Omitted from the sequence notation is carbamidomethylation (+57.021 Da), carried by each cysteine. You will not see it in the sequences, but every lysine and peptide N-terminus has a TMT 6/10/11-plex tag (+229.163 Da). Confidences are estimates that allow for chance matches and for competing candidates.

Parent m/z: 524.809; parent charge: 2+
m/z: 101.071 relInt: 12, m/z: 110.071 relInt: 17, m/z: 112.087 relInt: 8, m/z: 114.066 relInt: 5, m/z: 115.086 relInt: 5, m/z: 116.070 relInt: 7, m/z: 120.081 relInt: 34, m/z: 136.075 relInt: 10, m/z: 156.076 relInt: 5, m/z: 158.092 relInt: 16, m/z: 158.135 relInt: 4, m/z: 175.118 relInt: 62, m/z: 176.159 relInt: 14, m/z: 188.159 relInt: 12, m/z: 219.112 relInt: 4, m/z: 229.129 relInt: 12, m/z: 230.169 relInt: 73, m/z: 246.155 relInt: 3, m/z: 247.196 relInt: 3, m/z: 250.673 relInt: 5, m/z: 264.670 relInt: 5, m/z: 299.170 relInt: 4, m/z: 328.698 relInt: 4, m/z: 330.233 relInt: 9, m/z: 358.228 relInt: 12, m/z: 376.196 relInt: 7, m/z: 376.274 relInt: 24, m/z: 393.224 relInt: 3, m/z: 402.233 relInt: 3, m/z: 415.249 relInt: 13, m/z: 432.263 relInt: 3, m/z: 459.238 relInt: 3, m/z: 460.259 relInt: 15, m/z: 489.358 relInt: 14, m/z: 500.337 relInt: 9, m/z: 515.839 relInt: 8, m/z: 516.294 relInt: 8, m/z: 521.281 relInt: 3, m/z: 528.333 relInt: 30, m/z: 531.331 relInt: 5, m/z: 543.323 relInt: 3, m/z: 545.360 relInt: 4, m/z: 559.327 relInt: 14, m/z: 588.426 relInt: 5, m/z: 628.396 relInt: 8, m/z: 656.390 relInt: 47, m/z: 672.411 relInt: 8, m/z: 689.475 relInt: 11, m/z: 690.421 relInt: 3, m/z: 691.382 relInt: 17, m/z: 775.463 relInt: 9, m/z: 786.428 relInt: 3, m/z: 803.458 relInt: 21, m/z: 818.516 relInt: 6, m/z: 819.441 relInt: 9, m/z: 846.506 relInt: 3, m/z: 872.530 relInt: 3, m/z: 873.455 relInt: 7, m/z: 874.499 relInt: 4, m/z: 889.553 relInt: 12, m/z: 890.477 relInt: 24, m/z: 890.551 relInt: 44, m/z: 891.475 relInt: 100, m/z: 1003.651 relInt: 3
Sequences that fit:
* QGLQFAR [0.99]
Modifications: only the fixed ones
Explained intensity: 50%
Bonds covered: 6 of 6
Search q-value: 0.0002
Order not fixed by the main ion series: none
Marked peaks: 175.118 y1; 246.155 y2; 393.224 y3; 521.281 y4; 691.382 y6; 358.228 b1; 415.249 b2; 528.333 b3; 656.390 b4; 803.458 b5; 874.499 b6; 158.092 y1-NH3; 229.129 y2-NH3; 376.196 y3-NH3; 786.428 b5-NH3; 330.233 a1; 500.337 a3; 628.396 a4; 775.463 a5; 846.506 a6; 516.294 parent-NH3²⁺; 299.170 GLQ internal; 101.071 Imm-Q; 112.087 Imm-R-NH3; 120.081 Imm-F; 230.169 tag ion

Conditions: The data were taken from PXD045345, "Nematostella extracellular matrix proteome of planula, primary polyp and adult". The origin of the sample is Nematostella vectensis. Recorded for this sample: material: decellularized mesoglea (extracellular matrix). Digestion protease: trypsin. MS instrument: Q Exactive.